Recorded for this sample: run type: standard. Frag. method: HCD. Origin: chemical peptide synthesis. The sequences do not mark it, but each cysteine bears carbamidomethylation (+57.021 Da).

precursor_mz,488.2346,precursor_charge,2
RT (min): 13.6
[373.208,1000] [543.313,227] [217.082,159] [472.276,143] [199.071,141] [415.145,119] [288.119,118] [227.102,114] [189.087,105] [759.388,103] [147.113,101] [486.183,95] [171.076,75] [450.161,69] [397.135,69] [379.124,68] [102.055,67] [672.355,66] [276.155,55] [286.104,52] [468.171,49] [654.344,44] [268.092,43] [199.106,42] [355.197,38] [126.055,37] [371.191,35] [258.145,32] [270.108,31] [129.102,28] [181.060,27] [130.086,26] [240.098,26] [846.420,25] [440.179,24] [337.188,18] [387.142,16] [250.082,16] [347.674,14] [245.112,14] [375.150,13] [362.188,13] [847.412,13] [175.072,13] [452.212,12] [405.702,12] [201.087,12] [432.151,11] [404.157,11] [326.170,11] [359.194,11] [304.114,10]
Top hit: ESSEAVPEK, probability 99%
PTMs: none
Elemental formula: C40H66N10O18
Calculated mass: 974.4557 Da
Mass error: -1.0 ppm
Explained intensity: 82%
Measured neutral mass: 974.455 Da
Peaks accounted for: y1 +K = 147.11 | y2 +E = 276.16 | y3 +P = 373.21 | y4 +V = 472.28 | y5 +A = 543.31 | y6 +E = 672.36 | y7 +S = 759.39 | y8 +S = 846.42 | b2 +ES = 217.08 | b3 +S = 304.11 | y1-H2O = 129.10 | y1-NH3 = 130.09 | y2-H2O = 258.15 | y3-H2O = 355.20 | y6-H2O = 654.34 | y7-H2O^2+ = 371.19 | b2-H2O = 199.07 | b3-H2O = 286.10 | b4-H2O = 415.15 | b5-H2O = 486.18 | a1 = 102.06 | a2 = 189.09 | int. SS = 175.07 | int. PE-CO = 199.11 | int. EA = 201.09 | int. PE = 227.10 | int. SEA-H2O = 270.11 | int. SEA = 288.12 | int. VPE = 326.17 | int. SSEA = 375.15